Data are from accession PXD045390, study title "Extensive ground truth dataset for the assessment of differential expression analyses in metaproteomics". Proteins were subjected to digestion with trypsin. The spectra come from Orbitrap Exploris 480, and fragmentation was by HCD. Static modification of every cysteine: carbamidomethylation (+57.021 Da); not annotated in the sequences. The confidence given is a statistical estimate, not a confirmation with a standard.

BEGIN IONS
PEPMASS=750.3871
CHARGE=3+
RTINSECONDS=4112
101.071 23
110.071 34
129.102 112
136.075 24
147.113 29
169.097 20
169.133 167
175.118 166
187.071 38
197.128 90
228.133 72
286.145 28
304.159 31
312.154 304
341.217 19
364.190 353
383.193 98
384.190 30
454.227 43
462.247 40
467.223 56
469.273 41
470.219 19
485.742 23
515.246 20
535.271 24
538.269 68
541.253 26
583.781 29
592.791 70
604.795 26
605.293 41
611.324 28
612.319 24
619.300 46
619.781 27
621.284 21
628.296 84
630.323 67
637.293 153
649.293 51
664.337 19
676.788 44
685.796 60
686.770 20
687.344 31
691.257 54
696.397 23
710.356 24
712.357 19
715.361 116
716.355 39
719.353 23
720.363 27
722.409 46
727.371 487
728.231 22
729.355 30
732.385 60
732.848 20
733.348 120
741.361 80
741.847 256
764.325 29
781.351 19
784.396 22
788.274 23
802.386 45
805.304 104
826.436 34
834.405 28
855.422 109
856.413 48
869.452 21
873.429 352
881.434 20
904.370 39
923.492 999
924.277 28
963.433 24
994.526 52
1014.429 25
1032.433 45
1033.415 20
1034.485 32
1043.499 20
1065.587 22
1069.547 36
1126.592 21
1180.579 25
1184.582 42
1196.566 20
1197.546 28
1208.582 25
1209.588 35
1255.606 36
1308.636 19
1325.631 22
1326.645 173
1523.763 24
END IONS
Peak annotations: 175.118 y1, 630.323 y6, 727.371 y7, 364.190 y7++, 826.436 y8, 923.492 y9, 462.247 y9++, 994.526 y10, 1180.579 y12, 515.246 b5, 715.361 b7, 802.386 b8, 873.429 b9, 485.742 b10++, 1069.547 b11, 535.271 b11++, 1184.582 b12, 592.791 b12++, 1255.606 b13, 1326.645 b14, 712.357 b15++, 612.319 y6-H2O, 710.356 y7-NH3, 784.396 b8-H2O, 855.422 b9-H2O, 856.413 b9-NH3, 583.781 b12-H2O++, 619.300 b13-H2O++, 1308.636 b14-H2O, 169.097 int(AP), 169.133 int(PV-CO), 187.071 int(AD), 197.128 int(PV), 312.154 int(PVD), 383.193 int(APVD), 454.227 int(PVDAA)
Peptide: KADAESISAPVDAAPVPPSEAAR, probability 85%; alternatively KADAETVSAPVDAAPVPPSEAAR, probability 5%
The evidence is split between these peptides.
Chemical formula: C96H157N27O35 | Share of listed intensity explained: 61% | Bond coverage: 13 of 22 | Order not fixed by the main ion series: K1-E5, S6-I7, P18-A22